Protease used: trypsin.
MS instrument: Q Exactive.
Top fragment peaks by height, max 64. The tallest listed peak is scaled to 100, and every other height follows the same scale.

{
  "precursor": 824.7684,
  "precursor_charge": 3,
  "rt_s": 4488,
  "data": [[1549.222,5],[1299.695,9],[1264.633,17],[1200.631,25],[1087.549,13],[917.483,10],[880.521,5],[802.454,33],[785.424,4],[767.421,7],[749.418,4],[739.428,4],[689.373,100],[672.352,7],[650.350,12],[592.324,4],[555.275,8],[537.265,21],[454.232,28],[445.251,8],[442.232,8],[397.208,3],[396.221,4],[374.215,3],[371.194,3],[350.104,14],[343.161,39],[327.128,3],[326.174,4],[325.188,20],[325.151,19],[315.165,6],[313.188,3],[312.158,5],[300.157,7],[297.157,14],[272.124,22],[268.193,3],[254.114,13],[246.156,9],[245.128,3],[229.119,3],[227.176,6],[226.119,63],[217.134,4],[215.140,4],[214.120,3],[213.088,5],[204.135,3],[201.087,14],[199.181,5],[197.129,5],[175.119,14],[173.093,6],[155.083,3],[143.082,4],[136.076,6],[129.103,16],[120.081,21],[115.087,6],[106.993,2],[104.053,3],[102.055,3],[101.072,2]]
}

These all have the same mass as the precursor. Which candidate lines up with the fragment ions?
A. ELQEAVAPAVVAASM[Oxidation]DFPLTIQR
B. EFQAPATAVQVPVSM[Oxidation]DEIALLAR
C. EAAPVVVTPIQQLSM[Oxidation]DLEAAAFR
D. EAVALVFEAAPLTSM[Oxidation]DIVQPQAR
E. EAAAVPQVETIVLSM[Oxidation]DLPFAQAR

EAAAVPQVETIVLSM[Oxidation]DLPFAQAR, candidate E.

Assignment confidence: 0.99
Explained peaks:
101.072 immonium Q
102.055 a1
104.053 immonium M
115.087 int. AA-CO
120.081 immonium F
143.082 int. AA
173.093 a2
175.119 y1
197.129 int. VP
201.087 b2
214.120 int. AAA
215.140 int. TI
217.134 int. PF-CO
226.119 int. PQ
229.119 int. VE
245.128 int. PF
246.156 y2
254.114 b3-H2O
272.124 b3
313.188 int. AAAV
315.165 a4
325.151 b4-H2O
325.188 int. VPQ
343.161 b4
350.104 int. SM[Oxidation]D
374.215 y3
442.232 b5
445.251 y4
454.232 int. PQVE
555.275 int. PQVET
592.324 y5
672.352 y6-NH3
689.373 y6
785.424 y7-NH3
802.454 y7
917.483 y8
1087.549 y10-CH4SO
1200.631 y11-CH4SO
1264.633 y11